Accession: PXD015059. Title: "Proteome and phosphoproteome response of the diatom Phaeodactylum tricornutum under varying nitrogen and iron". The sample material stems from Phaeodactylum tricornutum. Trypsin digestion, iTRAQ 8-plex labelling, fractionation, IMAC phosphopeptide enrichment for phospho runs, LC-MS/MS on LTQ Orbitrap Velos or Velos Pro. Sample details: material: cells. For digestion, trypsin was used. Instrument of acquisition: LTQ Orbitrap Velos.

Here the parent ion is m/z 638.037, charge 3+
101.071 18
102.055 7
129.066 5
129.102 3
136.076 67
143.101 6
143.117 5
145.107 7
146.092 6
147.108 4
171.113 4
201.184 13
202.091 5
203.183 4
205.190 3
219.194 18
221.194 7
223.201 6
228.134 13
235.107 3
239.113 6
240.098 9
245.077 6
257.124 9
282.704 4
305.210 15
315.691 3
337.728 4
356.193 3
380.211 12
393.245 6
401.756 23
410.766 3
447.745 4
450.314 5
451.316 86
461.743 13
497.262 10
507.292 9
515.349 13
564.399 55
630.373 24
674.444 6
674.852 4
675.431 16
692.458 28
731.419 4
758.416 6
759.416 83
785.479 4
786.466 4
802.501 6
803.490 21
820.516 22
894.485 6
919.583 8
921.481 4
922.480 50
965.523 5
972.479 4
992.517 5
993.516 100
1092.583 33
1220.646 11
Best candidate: (+304.21)-PIDEYAVQQLK(+304.21), secure, 99%
Mods: an iTRAQ 8-plex tag on the N-terminus and an iTRAQ 8-plex tag on K11 | Explained intensity: 77% | Backbone bonds with an ion: 9 of 10 | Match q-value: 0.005 | Source protein: Heat shock protein 90 (Q5DK78) | Position in protein: 478-488 | Taxon: Phaeodactylum tricornutum | Peptide ends: one end was not made by the enzyme | Order not shown by the fragments: P1-I2
Annotation:
101.071 18 imm(Q)
102.055 7 imm(E)
129.066 5 ?
129.102 3 ?
136.076 67 imm(Y)
143.101 6 ?
143.117 5 int AV-CO
145.107 7 ?
146.092 6 ?
147.108 4 ?
171.113 4 int AV
201.184 13 ?
202.091 5 ?
203.183 4 ?
205.190 3 ?
219.194 18 ?
221.194 7 ?
223.201 6 ?
228.134 13 int VQ
235.107 3 int YA
239.113 6 ?
240.098 9 ?
245.077 6 int DE
257.124 9 int QQ
282.704 4 y2^2
305.210 15 whole tag
315.691 3 ?
337.728 4 ?
356.193 3 int VQQ
380.211 12 ?
393.245 6 ?
401.756 23 ?
410.766 3 y4^2
447.745 4 ?
450.314 5 ?
451.316 86 y1
461.743 13 ?
497.262 10 ?
507.292 9 ?
515.349 13 b2
564.399 55 y2
630.373 24 b3
674.444 6 y3-H2O
674.852 4 ?
675.431 16 y3-NH3
692.458 28 y3
731.419 4 a4
758.416 6 ?
759.416 83 b4
785.479 4 ?
786.466 4 ?
802.501 6 y4-H2O
803.490 21 y4-NH3
820.516 22 y4
894.485 6 a5
919.583 8 y5
921.481 4 ?
922.480 50 b5
965.523 5 a6
972.479 4 ?
992.517 5 ?
993.516 100 b6
1092.583 33 b7
1220.646 11 b8